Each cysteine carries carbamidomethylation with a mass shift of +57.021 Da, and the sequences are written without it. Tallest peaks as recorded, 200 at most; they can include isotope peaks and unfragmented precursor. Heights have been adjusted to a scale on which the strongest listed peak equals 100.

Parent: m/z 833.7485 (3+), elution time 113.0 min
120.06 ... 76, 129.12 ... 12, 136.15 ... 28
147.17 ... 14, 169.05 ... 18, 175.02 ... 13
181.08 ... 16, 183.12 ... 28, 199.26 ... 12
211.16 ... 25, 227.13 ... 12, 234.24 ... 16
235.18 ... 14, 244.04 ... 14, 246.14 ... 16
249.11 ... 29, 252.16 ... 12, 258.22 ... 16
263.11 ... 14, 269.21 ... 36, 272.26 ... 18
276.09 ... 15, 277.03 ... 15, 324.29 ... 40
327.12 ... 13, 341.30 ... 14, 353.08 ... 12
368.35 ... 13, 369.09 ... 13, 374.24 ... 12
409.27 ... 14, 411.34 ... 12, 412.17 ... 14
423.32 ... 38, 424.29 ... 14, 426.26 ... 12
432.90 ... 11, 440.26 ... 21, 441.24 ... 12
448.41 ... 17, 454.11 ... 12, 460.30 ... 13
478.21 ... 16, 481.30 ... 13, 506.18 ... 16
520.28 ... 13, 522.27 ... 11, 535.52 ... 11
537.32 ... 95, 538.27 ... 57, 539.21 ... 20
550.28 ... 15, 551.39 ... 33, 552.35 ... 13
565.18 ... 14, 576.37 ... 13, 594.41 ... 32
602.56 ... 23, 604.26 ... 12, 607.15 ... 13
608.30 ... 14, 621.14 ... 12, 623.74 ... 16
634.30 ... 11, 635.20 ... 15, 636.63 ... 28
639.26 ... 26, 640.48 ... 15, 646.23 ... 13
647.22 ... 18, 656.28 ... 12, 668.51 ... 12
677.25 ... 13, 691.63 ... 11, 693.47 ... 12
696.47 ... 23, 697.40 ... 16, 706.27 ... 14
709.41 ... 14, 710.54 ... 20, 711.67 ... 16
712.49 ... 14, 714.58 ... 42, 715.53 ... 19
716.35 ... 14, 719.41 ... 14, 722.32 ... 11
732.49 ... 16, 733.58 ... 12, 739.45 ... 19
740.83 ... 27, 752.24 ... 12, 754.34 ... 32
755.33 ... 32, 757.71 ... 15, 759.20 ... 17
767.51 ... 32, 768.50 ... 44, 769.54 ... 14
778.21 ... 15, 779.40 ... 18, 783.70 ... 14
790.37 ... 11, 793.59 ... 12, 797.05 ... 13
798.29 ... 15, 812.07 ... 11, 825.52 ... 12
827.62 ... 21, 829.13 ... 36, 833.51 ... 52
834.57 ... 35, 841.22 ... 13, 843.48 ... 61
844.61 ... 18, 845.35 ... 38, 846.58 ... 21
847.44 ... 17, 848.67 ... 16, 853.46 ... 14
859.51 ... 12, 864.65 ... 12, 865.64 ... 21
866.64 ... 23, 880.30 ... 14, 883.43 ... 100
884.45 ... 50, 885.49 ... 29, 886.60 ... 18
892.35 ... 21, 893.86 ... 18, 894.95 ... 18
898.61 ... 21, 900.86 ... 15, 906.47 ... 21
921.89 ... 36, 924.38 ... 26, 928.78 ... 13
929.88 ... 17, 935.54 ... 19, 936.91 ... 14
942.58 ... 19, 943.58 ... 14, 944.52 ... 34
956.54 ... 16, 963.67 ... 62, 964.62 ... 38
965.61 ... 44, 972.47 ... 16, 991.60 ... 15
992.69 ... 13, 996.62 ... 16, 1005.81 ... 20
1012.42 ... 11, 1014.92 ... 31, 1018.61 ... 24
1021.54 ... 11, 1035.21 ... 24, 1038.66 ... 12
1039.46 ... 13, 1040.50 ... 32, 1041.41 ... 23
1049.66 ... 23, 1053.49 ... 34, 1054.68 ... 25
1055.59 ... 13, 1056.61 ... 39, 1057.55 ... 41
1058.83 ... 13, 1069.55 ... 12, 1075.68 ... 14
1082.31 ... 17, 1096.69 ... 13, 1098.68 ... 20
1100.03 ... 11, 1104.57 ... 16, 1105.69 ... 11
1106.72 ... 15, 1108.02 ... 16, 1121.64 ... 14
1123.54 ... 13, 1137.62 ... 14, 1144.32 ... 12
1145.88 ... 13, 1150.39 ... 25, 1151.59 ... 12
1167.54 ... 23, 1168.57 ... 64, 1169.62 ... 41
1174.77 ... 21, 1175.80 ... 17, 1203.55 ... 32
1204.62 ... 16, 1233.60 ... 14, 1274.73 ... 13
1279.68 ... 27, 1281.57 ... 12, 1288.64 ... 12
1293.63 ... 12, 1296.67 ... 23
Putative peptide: PLIVQYEVNFQNGIECGGAYVK via the M+1 peak
Reliability: 85%
Also possible: PLIVQYEVNFQDGIDCGGAYIK [5%]
More than one peptide fits the precursor and some of the fragments.
Modified residues: only the fixed ones
Formula: C113H172N28O34S
Calculated monoisotopic mass: 2497.2311 Da
Backbone bonds with an ion: 17 of 21
Neutral mass: 2498.224 Da (M+1 peak)
Fragment ions, assuming the first:
120.06 Imm-F
129.12 y1-H2O
136.15 Imm-Y
147.17 y1
211.16 b2
246.14 y2
269.21 y5(2+)
324.29 b3
409.27 y3
423.32 b4
424.29 b4 iso1
537.32 y5
551.39 b5
552.35 b5 iso1
594.41 y6
696.47 b6-H2O
714.58 b12-H2O(2+) or b6
754.34 y7
825.52 b7-H2O
843.48 b7
844.61 b7 iso1
883.43 y8
884.45 y8 iso1
942.58 b8
943.58 b8 iso1
1038.66 y18(2+) or b9-H2O
1053.49 y10
1054.68 y10 iso1
1056.61 b9
1167.54 y11
1203.55 b10
1204.62 b10 iso1

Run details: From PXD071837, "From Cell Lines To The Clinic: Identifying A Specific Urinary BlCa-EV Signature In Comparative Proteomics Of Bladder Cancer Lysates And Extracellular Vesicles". The sample was sourced from Homo sapiens. Proteins were cut into peptides with trypsin. Run on Orbitrap Eclipse, fragmented with HCD. MS2 resolution: low (0.5 m/z tolerance).